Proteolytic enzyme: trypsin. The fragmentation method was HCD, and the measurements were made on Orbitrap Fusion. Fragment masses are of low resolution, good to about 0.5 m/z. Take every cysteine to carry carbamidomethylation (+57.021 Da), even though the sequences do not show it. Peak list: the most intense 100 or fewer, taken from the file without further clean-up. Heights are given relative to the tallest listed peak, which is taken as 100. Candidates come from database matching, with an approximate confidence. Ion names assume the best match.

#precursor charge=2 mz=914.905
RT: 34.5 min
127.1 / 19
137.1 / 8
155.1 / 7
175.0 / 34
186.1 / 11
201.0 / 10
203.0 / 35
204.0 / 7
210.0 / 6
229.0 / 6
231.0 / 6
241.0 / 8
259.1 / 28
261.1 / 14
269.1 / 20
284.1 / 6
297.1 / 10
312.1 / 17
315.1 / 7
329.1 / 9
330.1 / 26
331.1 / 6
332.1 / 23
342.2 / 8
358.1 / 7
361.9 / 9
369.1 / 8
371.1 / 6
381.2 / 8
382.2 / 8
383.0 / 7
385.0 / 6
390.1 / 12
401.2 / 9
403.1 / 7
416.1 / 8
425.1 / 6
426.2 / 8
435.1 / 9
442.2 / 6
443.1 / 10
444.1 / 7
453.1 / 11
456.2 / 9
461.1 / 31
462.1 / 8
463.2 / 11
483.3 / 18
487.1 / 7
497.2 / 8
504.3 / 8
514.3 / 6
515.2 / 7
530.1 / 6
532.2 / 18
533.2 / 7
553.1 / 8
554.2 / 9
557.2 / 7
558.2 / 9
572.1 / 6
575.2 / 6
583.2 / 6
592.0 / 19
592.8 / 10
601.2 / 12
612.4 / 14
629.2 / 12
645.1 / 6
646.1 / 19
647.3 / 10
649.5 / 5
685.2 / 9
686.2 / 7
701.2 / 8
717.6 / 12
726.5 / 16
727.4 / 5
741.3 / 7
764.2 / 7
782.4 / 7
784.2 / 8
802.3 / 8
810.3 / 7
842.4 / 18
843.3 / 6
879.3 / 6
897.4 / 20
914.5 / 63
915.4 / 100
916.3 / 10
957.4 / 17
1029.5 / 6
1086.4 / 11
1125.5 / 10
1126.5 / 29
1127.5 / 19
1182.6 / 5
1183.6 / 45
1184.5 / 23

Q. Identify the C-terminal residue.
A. Lysine, K.

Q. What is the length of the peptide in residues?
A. Peptide length = 16 residues.

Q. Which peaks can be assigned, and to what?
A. y10 (1183.6) | b2 (203.0) | a2 (175.0) | b4 (461.1) | b3 (332.1) | y10 iso1 (1184.5) | y2 (269.1) | b6 (646.1) | b5 (532.2) | y4 (483.3) | y7 (842.4) | y8 (957.4) | y5 (612.4) | b6-NH3 (629.2) | y9 (1086.4) | b4-H2O (443.1) | b6 iso1 (647.3) | y1-H2O (137.1) | b4 iso1 (462.1) | y3 (382.2) | y1 (155.1) | b5 iso1 (533.2) | y6 (741.3) | y7 iso1 (843.3) | y11++ (649.5)

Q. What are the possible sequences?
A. AMEEANPEDTEETLNK[Label:13C(6)15N(2)] (prob. 99%)

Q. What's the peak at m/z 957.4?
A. The peak at m/z 957.4 is assigned to y8, which represents the last 8 residues (DTEETLNK), charge 1+.